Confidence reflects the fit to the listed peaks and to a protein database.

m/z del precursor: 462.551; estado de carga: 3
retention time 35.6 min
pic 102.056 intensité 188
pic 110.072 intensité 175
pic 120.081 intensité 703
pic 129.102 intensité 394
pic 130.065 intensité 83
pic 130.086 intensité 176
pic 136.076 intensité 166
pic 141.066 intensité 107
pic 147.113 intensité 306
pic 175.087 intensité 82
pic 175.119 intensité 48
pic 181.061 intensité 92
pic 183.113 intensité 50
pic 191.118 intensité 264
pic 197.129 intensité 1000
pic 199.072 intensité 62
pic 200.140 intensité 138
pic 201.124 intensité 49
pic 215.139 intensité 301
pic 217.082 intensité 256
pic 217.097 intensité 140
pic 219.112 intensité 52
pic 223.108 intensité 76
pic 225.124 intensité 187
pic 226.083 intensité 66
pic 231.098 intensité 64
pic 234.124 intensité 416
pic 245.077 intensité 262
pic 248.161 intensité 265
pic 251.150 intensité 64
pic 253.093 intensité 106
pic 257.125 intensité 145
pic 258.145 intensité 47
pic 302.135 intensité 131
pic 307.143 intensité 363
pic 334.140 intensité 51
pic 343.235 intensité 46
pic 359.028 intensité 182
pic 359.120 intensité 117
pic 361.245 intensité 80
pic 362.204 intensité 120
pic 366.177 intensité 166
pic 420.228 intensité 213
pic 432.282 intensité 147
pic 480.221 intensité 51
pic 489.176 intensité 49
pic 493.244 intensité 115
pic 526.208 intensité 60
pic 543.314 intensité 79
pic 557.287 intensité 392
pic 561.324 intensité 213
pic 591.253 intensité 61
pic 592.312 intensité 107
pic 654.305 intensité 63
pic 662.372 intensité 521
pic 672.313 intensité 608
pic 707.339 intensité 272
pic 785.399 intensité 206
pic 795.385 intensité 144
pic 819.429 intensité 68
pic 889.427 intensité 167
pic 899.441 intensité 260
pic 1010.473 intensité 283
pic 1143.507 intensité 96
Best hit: ELDENIDHLC[+57.0215]K
Assignment confidence: almost certain
Chemical formula: C57H92N16O22S | Backbone bonds with an ion: 8 of 10 | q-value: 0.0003 | Source protein: Uncharacterized protein (FUT82_10905, A0A0B7GVF9) | Position in protein: 266-276 | Precursor neutral mass: 1384.631 Da | Order taken from the database: E1-L2, D3-E4
Annotated peaks: 672.31 is y5, 129.10 is y1-H2O, 557.29 is y4, 307.14 is y2, 147.11 is y1, 215.14 is a2, 1010.47 is y8-H2O, 899.44 is y7, 420.23 is y3, 785.40 is y6, 102.06 is a1, 225.12 is b2-H2O, 130.09 is y1-NH3, 110.07 is immonium H, 366.18 is int(IDH), 359.12 is int(DEN), 1143.51 is y9, 654.31 is y5-H2O, 526.21 is int(DHLC[+57.0215]), 480.22 is int(NIDH)

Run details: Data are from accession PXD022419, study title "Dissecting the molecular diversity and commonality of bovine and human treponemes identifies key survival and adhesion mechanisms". The sample was digested using trypsin. Measured on Q Exactive.